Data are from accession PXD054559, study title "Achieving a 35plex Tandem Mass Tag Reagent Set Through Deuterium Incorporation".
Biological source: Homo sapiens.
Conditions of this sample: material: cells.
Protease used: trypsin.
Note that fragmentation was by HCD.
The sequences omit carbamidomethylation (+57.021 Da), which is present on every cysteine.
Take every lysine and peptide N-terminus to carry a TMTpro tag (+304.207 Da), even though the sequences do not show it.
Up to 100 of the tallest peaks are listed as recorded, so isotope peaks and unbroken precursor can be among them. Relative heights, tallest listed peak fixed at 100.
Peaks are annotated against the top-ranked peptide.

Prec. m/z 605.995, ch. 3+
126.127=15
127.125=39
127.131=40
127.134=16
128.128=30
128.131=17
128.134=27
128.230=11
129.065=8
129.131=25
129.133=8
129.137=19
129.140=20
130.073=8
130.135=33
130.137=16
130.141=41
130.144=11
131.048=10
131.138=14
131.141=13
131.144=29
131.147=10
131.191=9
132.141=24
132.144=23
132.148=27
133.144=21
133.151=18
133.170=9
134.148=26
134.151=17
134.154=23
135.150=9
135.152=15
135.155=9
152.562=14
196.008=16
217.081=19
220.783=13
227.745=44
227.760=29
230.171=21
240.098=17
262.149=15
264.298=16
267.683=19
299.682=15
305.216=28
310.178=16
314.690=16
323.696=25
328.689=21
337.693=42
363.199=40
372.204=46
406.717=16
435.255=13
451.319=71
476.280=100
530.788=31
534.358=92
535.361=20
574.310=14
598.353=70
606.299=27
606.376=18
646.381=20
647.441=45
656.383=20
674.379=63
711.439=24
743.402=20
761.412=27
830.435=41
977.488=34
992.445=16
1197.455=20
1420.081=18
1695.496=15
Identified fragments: 451.319 is y1; 598.353 is y2; 299.682 is y2++; 711.439 is y3; 476.280 is b3; 674.379 is b5; 761.412 is b6; 977.488 is b8; 534.358 is y2-CH4SO; 267.683 is y2-CH4SO++; 647.441 is y3-CH4SO; 743.402 is b6-H2O; 830.435 is b7-H2O; 646.381 is a5; 305.216 is tag ion; 126.127 is reporter; 127.125 is reporter; 127.131 is reporter; 127.134 is reporter; 128.128 is reporter; 128.131 is reporter; 128.134 is reporter; 129.131 is reporter; 129.133 is reporter; 129.137 is reporter; 129.140 is reporter; 130.135 is reporter; 130.137 is reporter; 130.141 is reporter; 130.144 is reporter; 131.138 is reporter; 131.141 is reporter; 131.144 is reporter; 131.147 is reporter; 132.141 is reporter; 132.144 is reporter; 132.148 is reporter; 133.144 is reporter; 133.151 is reporter; 134.148 is reporter; 134.151 is reporter; 134.154 is reporter; 135.150 is reporter; 135.152 is reporter; 135.155 is reporter; 535.361 is y2-CH4SO isotope
Possible identities:
1. GGGPTSSEQIM[+15.9949]K, 0.99
Chemical formula: C64[13C]14H132N16[15N]4O26S
Explained intensity: 66%
Bond coverage: 7 of 11
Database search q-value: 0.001
Species: Homo sapiens
Measured neutral mass: 1814.963 Da